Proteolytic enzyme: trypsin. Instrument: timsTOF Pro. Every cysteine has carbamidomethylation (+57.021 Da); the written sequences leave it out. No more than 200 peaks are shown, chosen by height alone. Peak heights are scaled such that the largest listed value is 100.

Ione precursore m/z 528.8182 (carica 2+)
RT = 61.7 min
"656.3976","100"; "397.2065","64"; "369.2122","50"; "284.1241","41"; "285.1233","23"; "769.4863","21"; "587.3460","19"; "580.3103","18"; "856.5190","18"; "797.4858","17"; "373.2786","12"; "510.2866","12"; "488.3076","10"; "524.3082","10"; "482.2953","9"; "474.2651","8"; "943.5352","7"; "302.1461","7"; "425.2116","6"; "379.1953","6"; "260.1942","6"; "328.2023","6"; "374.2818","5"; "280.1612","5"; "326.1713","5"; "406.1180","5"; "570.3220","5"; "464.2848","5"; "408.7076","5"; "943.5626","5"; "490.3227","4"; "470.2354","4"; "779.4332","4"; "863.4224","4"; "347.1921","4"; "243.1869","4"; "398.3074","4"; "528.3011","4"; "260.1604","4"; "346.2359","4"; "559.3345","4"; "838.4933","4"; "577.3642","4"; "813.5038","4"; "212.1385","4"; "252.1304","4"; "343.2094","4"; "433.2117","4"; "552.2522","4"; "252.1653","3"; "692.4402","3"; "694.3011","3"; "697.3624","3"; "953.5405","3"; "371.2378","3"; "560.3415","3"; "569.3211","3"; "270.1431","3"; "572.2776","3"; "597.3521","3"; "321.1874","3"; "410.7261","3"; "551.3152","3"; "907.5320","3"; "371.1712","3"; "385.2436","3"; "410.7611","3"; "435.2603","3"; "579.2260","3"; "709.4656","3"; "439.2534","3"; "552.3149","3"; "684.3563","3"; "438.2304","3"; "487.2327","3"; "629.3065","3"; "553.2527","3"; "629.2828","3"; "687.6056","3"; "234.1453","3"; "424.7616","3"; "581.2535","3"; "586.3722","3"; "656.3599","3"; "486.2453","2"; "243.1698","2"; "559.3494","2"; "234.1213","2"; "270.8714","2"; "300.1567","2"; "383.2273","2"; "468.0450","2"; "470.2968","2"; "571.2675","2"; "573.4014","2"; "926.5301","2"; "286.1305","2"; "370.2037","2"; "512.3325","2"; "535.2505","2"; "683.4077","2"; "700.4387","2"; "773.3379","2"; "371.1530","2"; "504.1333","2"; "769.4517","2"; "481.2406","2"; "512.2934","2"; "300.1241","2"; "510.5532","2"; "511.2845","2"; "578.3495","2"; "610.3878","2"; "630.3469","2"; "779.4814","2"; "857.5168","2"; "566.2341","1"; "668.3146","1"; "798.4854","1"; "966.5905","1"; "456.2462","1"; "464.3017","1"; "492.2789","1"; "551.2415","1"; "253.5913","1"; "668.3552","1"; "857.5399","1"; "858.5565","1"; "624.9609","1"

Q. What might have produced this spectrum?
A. LSSLPADLLK
Posterior probability: 99%

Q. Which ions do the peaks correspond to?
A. 243.1698 (y2-NH3+), 260.1604 (a3+), 260.1942 (y2+), 270.1431 (b3-H2O+), 284.1241 (int(PAD)), 300.1567 (int(ADL)), 369.2122 (int(SLPA)), 373.2786 (y3+), 374.2818 (y3+ isotope), 383.2273 (b4-H2O+), 385.2436 (y7++), 397.2065 (int(LPAD)), 470.2968 (y4-H2O+), 488.3076 (y4+), 551.3152 (b6-H2O+), 559.3494 (y5+), 569.3211 (b6+), 656.3599 (a7+), 656.3976 (y6+), 684.3563 (b7+), 769.4863 (y7+), 779.4332 (b8-H2O+), 838.4933 (y8-H2O+), 856.5190 (y8+), 857.5168 (y8+ isotope), 926.5301 (y9-NH3+), 943.5352 (y9+)

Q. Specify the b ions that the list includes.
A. b6 and b7.

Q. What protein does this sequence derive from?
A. Leucine-rich alpha-2-glycoprotein-like isoform X1 (LOC113121018, A0A6P6RPQ4, Carassius auratus), residues 94 to 103; it is shared, with other genes numbering 1.

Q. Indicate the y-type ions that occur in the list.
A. y2, y3, y4, y5, y6, y7, y8 and y9.